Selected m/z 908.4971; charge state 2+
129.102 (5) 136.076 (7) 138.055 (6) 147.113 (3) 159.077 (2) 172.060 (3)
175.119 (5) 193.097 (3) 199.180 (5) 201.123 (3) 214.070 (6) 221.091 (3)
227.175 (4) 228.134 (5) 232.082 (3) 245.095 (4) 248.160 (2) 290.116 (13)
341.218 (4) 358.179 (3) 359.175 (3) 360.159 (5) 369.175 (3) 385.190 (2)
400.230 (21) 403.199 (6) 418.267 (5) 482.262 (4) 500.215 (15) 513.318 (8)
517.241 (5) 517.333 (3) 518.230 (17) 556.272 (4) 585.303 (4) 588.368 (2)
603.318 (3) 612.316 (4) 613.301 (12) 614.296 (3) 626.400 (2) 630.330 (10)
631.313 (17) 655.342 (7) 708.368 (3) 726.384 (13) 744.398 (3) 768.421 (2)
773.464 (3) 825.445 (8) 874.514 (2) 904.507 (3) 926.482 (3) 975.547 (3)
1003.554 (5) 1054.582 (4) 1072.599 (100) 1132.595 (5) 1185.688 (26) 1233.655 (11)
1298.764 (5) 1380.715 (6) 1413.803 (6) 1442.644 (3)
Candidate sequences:
1) SAMLN[Deamidated]IIPASTGAAVAVTK	almost certain
Modified residues: deamidation on N5; Bonds covered: 13 of 18; Precursor neutral mass: 1814.980 Da; Stretches of unproven order: S1-A2, S10-A13, A16-V17
Peak annotations:
129.102 (5)[y1-H2O] 136.076 (7)[?] 138.055 (6)[?] 147.113 (3)[y1] 159.077 (2)[b2] 172.060 (3)[?]
175.119 (5)[?] 193.097 (3)[?] 199.180 (5)[int(II-CO)] 201.123 (3)[int(VT)] 214.070 (6)[?] 221.091 (3)[?]
227.175 (4)[int(II)] 228.134 (5)[?] 232.082 (3)[?] 245.095 (4)[?] 248.160 (2)[y2] 290.116 (13)[b3]
341.218 (4)[int(AVAV)] 358.179 (3)[?] 359.175 (3)[?] 360.159 (5)[int(MLN[Deamidated])] 369.175 (3)[?] 385.190 (2)[b4-H2O]
400.230 (21)[y9-H2O(2+)] 403.199 (6)[b4] 418.267 (5)[y4] 482.262 (4)[?] 500.215 (15)[b5-H2O] 513.318 (8)[?]
517.241 (5)[?] 517.333 (3)[y5] 518.230 (17)[b5] 556.272 (4)[?] 585.303 (4)[?] 588.368 (2)[y6]
603.318 (3)[a6] 612.316 (4)[?] 613.301 (12)[b6-H2O] 614.296 (3)[b6-NH3] 626.400 (2)[?] 630.330 (10)[?]
631.313 (17)[b6] 655.342 (7)[?] 708.368 (3)[?] 726.384 (13)[b7-H2O] 744.398 (3)[b7] 768.421 (2)[?]
773.464 (3)[?] 825.445 (8)[?] 874.514 (2)[?] 904.507 (3)[y10] 926.482 (3)[?] 975.547 (3)[y11]
1003.554 (5)[?] 1054.582 (4)[y12-H2O] 1072.599 (100)[y12] 1132.595 (5)[?] 1185.688 (26)[y13] 1233.655 (11)[?]
1298.764 (5)[y14] 1380.715 (6)[b15-H2O] 1413.803 (6)[y15] 1442.644 (3)[?]

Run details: The sample was prepared from Maribacter sp. MAR_2009_72. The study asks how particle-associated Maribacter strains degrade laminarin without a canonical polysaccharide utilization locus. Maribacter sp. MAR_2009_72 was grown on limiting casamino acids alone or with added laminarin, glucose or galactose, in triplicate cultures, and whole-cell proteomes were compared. Sample details: strain: MAR_2009_72 (DSM 29384); material: cells; medium: HaHa_100V with 0.3 g/L casamino acids; treatment: galactose; dose: 2 g/L; time: harvest at OD600 0.25. Protein digestion was performed with trypsin. The mass spectrometer used was Q Exactive HF, with HCD as the fragmentation method.